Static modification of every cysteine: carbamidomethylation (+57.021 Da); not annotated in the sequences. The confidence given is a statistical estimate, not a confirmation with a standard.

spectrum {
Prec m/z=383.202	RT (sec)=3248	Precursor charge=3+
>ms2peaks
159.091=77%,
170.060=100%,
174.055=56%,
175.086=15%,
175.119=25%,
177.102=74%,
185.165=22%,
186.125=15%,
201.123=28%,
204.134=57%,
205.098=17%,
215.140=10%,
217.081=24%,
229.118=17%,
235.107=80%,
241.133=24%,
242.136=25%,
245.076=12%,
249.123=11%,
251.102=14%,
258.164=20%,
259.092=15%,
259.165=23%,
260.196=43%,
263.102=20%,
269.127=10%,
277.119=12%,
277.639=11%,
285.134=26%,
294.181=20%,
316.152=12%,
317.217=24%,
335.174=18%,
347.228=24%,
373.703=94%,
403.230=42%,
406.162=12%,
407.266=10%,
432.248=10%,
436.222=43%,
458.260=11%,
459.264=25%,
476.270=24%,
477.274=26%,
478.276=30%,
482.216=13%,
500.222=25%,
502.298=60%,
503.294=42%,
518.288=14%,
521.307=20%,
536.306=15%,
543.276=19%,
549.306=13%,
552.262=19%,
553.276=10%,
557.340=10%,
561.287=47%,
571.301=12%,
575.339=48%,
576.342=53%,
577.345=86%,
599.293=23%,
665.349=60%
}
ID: FHSQVITMGK
Probability correct: 90%
Also possible: none close
Mods: none | Calculated monoisotopic mass: 1146.5856 Da | Matched intensity: 13% | Backbone bonds with an ion: 6 of 9 | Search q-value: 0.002 | Taxon: Aquifex aeolicus | Measured neutral mass: 1146.584 Da
Fragment matches:
y2-H2O 186.125
y2 204.134
b2 285.134
y3 335.174
y4 436.222
b4-H2O 482.216
b4 500.222
y5 549.306
a5 571.301
b5 599.293

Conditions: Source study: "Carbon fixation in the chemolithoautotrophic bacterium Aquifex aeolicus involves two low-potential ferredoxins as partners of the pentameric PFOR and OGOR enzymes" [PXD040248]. Sample from Aquifex aeolicus. Sample details: strain: VF5; material: cells; medium: SME mineral medium with thiosulfate under H2/CO2; time: late exponential phase; extract: total protein extract (5% SDS), S-Trap digestion. The digesting enzyme was trypsin. Instrument used: Q Exactive. Fragmentation used: HCD.